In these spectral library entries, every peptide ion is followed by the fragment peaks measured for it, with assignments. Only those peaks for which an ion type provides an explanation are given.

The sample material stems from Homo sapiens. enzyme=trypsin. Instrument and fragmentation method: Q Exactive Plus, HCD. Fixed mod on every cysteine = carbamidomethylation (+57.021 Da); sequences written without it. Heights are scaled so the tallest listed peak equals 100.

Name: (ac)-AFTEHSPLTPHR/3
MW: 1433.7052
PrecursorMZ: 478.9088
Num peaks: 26
110.07 46 H immonium
114.06 8 b1
120.08 100 F immonium
175.12 31 y1
205.12 13 y3^2
215.14 6 int(LT)
225.10 11 int(HS)
235.12 5 int(PH)
249.10 4 int(EH-H2O)
261.12 5 b2
267.11 8 int(EH)
312.18 6 y2
368.16 6 int(TEH)
392.20 6 y3-NH3
409.23 48 y3
455.19 5 int(TEHS)
463.75 12 y8-H2O^2
472.76 8 y8^2
510.28 18 y4
661.33 5 y11^2
702.40 4 y6-H2O
715.30 9 b6
720.42 28 y6
789.43 3 y7-H2O
807.45 18 y7
925.43 5 b8
Match confidence: firm

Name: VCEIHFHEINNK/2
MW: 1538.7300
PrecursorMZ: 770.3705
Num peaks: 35
102.06 8 E immonium
110.07 49 H immonium
129.10 100 y1-H2O
147.11 46 y1
232.11 11 a2
260.11 69 b2
261.16 49 y2
285.13 10 int(HF)
290.08 28 int(CE)
375.20 49 y3
380.19 11 int(EIH)
389.15 93 b3
403.17 12 int(CEI)
414.17 11 int(FHE)
488.29 11 y4
519.76 13 y8^2
526.74 32 b8^2
551.23 11 int(HFHE)
576.30 9 y9^2
639.29 15 b5
720.84 14 y11^2
754.38 40 y6
761.37 14 parent-H2O^2
761.86 14 parent-NH3^2
762.36 16 parent-NH3^2 M+1
786.36 30 b6
895.42 13 a7
901.46 53 y7
923.41 16 b7
1020.49 10 y8-H2O
1038.51 47 y8
1052.46 42 b8
1165.53 12 b9
1279.60 11 b10
1280.61 16 b10 M+1
Match confidence: firm

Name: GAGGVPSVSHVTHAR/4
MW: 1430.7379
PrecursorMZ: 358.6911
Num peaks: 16
101.07 67 a2
110.07 44 H immonium
129.07 28 b2
175.12 100 y1
360.69 8 y6^2
364.19 9 y10^3
371.19 9 int(PSVS)
404.22 12 y7^2
453.75 10 y8^2
484.26 30 y4
497.26 34 y9^2
508.25 11 b7-H2O
545.79 24 y10^2
583.33 25 y5
720.38 8 y6
807.42 10 y7
Match confidence: firm

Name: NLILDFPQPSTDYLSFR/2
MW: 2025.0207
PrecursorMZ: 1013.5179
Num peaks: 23
120.08 11 F immonium
136.08 21 Y immonium
175.12 11 y1
199.18 5 int(LI-CO)
200.14 44 a2
226.12 5 int(PQ)
227.18 9 int(LI)
228.13 66 b2
235.11 3 int(SF)
277.15 3 int(YL)
323.21 4 b3-H2O
341.22 51 b3
342.20 4 int(ILD)
409.22 3 y3
569.33 4 b5
685.36 19 y5
716.40 3 b6
1085.53 43 y9
1213.58 4 y10
1310.64 100 y11
1457.70 22 y12
1572.72 20 y13
1685.81 15 y14
Match confidence: firm

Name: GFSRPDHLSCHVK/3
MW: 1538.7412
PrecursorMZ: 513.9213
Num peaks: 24
110.07 100 H immonium
120.08 31 F immonium
129.10 49 y1-H2O
130.09 38 y1-NH3
147.11 42 y1
177.10 37 a2
223.16 7 int(HL-CO)
251.15 12 int(HL)
383.24 3 y3
399.19 30 b7^2
455.73 4 b8^2
484.20 5 int(SCHV)
499.24 4 b9^2
507.92 15 parent-H2O^3
579.26 5 b10^2
630.30 32 y5
638.78 4 b11-H2O^2
647.79 7 b11^2
660.31 32 b6
668.33 21 y11^2
743.39 15 y6
797.37 19 b7
910.44 5 b8
1157.51 5 b10
Match confidence: firm